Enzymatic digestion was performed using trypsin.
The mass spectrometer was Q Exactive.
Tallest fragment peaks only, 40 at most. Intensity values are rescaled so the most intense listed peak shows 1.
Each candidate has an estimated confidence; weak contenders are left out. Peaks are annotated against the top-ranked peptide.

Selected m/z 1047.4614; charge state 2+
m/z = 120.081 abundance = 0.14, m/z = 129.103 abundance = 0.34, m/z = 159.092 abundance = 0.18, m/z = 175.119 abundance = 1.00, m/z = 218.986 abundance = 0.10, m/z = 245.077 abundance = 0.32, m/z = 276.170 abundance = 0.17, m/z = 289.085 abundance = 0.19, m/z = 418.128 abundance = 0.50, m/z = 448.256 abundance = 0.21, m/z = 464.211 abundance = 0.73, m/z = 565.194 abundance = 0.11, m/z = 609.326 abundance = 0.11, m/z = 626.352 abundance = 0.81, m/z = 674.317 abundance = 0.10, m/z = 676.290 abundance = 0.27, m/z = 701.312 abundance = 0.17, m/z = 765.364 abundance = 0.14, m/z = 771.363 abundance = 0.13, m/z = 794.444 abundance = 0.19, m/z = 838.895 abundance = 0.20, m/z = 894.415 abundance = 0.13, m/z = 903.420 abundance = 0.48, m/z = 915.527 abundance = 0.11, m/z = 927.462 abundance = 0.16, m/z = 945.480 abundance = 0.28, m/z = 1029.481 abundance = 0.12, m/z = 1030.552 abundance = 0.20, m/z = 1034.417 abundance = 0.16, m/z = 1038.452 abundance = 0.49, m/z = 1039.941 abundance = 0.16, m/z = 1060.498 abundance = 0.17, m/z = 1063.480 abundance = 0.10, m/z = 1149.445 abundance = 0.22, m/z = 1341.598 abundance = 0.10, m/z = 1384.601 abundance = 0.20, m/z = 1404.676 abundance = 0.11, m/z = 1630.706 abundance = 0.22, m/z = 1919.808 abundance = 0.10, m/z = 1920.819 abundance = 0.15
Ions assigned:
imm. F 120.081
y1 175.119
internal DE 245.077
internal FK 276.170
b2 289.085
b3 418.128
y4 464.211
b4 565.194
y6 676.290
y12^2 701.312
y13^2 765.364
y14^2 838.895
y15-18^2 894.415
y15^2 903.420
y8-18 927.462
y8 945.480
b8 1034.417
precursor-18^2 1038.452
y9 1060.498
b9 1149.445
y12-17 1384.601
b13 1630.706
b16 1919.808
b16 iso1 1920.819
Proposed peptide: (ac)-MDEFKPEDDLRPDSSDR
Confidence: 0.99
Chemical formula: C86H132N24O35S; Precursor mass error: +3.6 ppm; Share of listed intensity explained: 68%; Bond coverage: 9 of 16